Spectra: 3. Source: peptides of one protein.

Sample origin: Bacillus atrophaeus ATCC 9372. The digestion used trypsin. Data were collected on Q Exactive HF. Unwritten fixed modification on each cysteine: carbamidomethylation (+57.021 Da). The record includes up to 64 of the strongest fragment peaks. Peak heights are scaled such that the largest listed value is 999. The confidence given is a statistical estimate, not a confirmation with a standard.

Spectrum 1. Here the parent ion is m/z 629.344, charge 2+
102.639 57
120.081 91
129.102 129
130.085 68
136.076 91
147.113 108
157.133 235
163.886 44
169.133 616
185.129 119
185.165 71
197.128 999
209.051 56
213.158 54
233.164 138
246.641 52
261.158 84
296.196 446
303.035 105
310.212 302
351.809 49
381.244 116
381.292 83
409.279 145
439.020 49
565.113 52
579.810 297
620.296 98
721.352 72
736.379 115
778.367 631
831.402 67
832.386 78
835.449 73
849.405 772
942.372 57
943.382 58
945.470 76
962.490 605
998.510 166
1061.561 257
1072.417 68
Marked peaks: y1 +K (147.11) | y6 (620.30) | y7 +T (721.35) | y8 +G (778.37) | y9 +A (849.41) | y10 +I (962.49) | y11 +V (1061.56) | y12(2+) +P (579.81) | b2 +VP (197.13) | b3 +V (296.20) | b4 +I (409.28) | y1-H2O (129.10) | y1-NH3 (130.09) | y9-H2O (831.40) | y9-NH3 (832.39) | y10-NH3 (945.47) | a2 (169.13) | int IA-CO (157.13) | int IA (185.13) | int VI-CO (185.17) | int VI (213.16) | int PVI (310.21)
Suggested sequence: VPVIAGTGSNNTK
Estimated confidence: 0.99

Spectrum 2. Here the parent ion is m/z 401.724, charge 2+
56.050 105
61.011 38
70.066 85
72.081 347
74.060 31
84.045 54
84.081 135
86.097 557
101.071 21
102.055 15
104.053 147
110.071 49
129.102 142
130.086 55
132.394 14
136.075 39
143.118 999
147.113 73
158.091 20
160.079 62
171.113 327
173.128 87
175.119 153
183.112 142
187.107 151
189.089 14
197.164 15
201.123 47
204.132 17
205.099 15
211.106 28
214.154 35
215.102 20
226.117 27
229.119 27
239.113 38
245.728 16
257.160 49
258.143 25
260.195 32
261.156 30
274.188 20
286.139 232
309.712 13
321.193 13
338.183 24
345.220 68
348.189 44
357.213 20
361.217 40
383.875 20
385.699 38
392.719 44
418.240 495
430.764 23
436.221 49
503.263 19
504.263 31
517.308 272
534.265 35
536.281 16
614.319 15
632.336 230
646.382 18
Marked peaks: y1 +R (175.12) | y2 +V (274.19) | y3 +S (361.22) | y4 +G (418.24) | y5 +V (517.31) | y6 +D (632.34) | b2 +GL (171.11) | b3 +D (286.14) | y1-NH3 (158.09) | y2-NH3 (257.16) | y6-H2O (614.32) | a2 (143.12) | a3 (258.14) | precursor-H2O(2+) (392.72) | int SV (187.11) | int LD-CO (201.12) | int DV (215.10) | int LD (229.12) | Imm-V (72.08) | Imm-L/I (86.10)
Suggested sequence: GLDVGSVR
Estimated confidence: 0.99

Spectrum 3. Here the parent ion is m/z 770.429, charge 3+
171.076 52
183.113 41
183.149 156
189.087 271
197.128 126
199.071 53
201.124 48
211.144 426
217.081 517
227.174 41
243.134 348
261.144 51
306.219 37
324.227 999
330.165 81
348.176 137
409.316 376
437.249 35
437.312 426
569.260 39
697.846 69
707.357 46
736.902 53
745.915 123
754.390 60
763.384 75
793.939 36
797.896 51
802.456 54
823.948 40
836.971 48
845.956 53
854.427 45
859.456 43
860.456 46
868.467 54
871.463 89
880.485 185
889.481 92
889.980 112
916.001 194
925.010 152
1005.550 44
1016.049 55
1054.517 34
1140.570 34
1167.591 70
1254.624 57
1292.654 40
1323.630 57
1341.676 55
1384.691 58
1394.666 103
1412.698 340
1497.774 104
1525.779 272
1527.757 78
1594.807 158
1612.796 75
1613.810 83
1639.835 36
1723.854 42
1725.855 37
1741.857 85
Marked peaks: y2 +EL (261.14) | y3 +S (348.18) | b2 +LP (211.14) | b3 +L (324.23) | b4 +I (437.31) | b9 (1005.55) | b13(2+) (745.92) | b14(2+) +L (802.46) | b16(2+) +SS (889.48) | b17(2+) +A (925.01) | y2-H2O (243.13) | y3-H2O (330.17) | b3-H2O (306.22) | b13-H2O(2+) (736.90) | b14-NH3(2+) (793.94) | b15-H2O(2+) (836.97) | b16-H2O(2+) (880.49) | b17-H2O(2+) (916.00) | b19-H2O(2+) (1016.05) | a2 (183.15) | a4 (409.32) | int LS-H2O (183.11) | int SE-CO (189.09) | int SE-H2O (199.07) | int LS (201.12) | int SE (217.08) | int LI (227.17) | int PLNED (569.26) | b16(2+) M+1 (889.98)
Suggested sequence: LPLIPLNEDERLSLSSAISEL
Estimated confidence: 0.90

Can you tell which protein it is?
4-hydroxy-tetrahydrodipicolinate synthase (dapA, A0ABN3ZCG7).

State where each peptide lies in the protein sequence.
VPVIAGTGSNNTK (72-84), GLDVGSVR (261-268), LPLIPLNEDERLSLSSAISEL (269-289).

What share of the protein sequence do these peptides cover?
The sequence coverage is 42 of 289 residues, equal to 15%.